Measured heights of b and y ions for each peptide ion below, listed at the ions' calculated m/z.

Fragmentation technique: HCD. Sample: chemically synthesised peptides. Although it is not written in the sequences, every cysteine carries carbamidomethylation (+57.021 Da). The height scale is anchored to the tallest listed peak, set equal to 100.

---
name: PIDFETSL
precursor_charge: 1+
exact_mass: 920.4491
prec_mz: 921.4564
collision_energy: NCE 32
peakList:
- [211.144, 19, "b2"]
- [219.134, 4, "y2"]
- [320.182, 5, "y3"]
- [326.171, 100, "b3"]
- [473.239, 30, "b4"]
- [602.282, 28, "b5"]
- [703.330, 9, "b6"]
- [790.362, 3, "b7"]

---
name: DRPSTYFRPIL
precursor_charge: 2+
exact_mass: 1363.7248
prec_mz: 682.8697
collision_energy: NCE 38
peakList:
- [132.102, 7, "y1"]
- [245.186, 11, "y2"]
- [272.135, 69, "b2"]
- [342.239, 25, "y3"]
- [456.220, 3, "b4"]
- [498.340, 5, "y4"]
- [512.254, 38, "b8(2+)"]
- [547.306, 10, "y9(2+)"]
- [557.268, 16, "b5"]
- [625.356, 97, "y10(2+)"]
- [645.408, 16, "y5"]
- [720.331, 38, "b6"]
- [808.472, 16, "y6"]
- [867.400, 20, "b7"]
- [909.519, 23, "y7"]
- [996.551, 36, "y8"]
- [1093.604, 100, "y9"]

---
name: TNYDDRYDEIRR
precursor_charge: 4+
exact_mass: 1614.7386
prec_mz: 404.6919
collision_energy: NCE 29
peakList:
- [175.119, 19, "y1"]
- [216.098, 14, "b2"]
- [222.656, 98, "y3(2+)"]
- [287.177, 56, "y4(2+)"]
- [336.518, 27, "y7(3+)"]
- [344.690, 4, "y5(2+)"]
- [374.860, 98, "y8(3+)"]
- [413.202, 32, "y9(3+)"]
- [426.222, 9, "y6(2+)"]
- [467.557, 100, "y10(3+)"]
- [504.273, 4, "y7(2+)"]
- [505.571, 87, "y11(3+)"]
- [561.786, 3, "y8(2+)"]
- [619.300, 4, "y9(2+)"]

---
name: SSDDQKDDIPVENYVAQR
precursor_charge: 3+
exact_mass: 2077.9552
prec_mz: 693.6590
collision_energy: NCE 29
peakList:
- [175.071, 10, "b2"]
- [175.119, 20, "y1"]
- [303.178, 7, "y2"]
- [374.215, 47, "y3"]
- [405.125, 8, "b4"]
- [440.220, 16, "y7(2+)"]
- [446.170, 8, "b8(2+)"]
- [473.283, 64, "y4"]
- [533.184, 11, "b5"]
- [538.280, 95, "y9(2+)"]
- [551.238, 11, "b10(2+)"]
- [594.822, 2, "y10(2+)"]
- [600.773, 3, "b11(2+)"]
- [636.346, 37, "y5"]
- [661.279, 4, "b6"]
- [665.294, 3, "b12(2+)"]
- [722.315, 3, "b13(2+)"]
- [750.389, 70, "y6"]
- [776.306, 6, "b7"]
- [879.432, 96, "y7"]
- [891.333, 61, "b8"]
- [895.439, 3, "y15(2+)"]
- [978.500, 33, "y8"]
- [1004.417, 100, "b9"]
- [1075.553, 56, "y9"]
- [1200.538, 6, "b11"]
- [1329.580, 3, "b12"]
- [1443.623, 3, "b13"]

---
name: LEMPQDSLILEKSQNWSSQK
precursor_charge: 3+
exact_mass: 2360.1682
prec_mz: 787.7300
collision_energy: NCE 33
peakList:
- [147.113, 4, "y1"]
- [243.134, 100, "b2"]
- [275.171, 2, "y2"]
- [362.203, 8, "y3"]
- [374.174, 1, "b3"]
- [449.235, 13, "y4"]
- [546.775, 3, "y9(2+)"]
- [611.297, 1, "y10(2+)"]
- [635.315, 7, "y5"]
- [667.839, 7, "y11(2+)"]
- [724.381, 3, "y12(2+)"]
- [749.358, 9, "y6"]
- [824.439, 7, "y14(2+)"]
- [877.416, 4, "y7"]
- [881.952, 11, "y15(2+)"]
- [945.981, 11, "y16(2+)"]
- [964.448, 23, "y8"]
- [994.508, 41, "y17(2+)"]
- [1060.028, 9, "y18(2+)"]
- [1092.543, 11, "y9"]
- [1124.549, 1, "y19(2+)"]
- [1221.586, 12, "y10"]
- [1334.670, 15, "y11"]
- [1447.754, 6, "y12"]
- [1560.838, 1, "y13"]

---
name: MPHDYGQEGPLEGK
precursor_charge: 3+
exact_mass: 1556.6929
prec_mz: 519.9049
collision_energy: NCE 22
peakList:
- [204.134, 22, "y2"]
- [229.101, 2, "b2"]
- [272.160, 26, "y5(2+)"]
- [300.671, 27, "y6(2+)"]
- [322.628, 2, "b5(2+)"]
- [333.177, 14, "y3"]
- [351.139, 3, "b6(2+)"]
- [365.193, 5, "y7(2+)"]
- [366.159, 2, "b3"]
- [415.169, 31, "b7(2+)"]
- [429.222, 4, "y8(2+)"]
- [446.261, 7, "y4"]
- [457.733, 1, "y9(2+)"]
- [479.690, 44, "b8(2+)"]
- [481.186, 6, "b4"]
- [508.201, 35, "b9(2+)"]
- [539.264, 1, "y10(2+)"]
- [543.314, 62, "y5"]
- [556.727, 4, "b10(2+)"]
- [600.335, 100, "y6"]
- [613.269, 4, "b11(2+)"]
- [644.250, 9, "b5"]
- [665.307, 5, "y12(2+)"]
- [677.790, 6, "b12(2+)"]
- [701.271, 15, "b6"]
- [706.301, 2, "b13(2+)"]
- [713.833, 32, "y13(2+)"]
- [729.378, 64, "y7"]
- [829.330, 29, "b7"]
- [857.436, 1, "y8"]
- [958.372, 10, "b8"]
- [1015.394, 9, "b9"]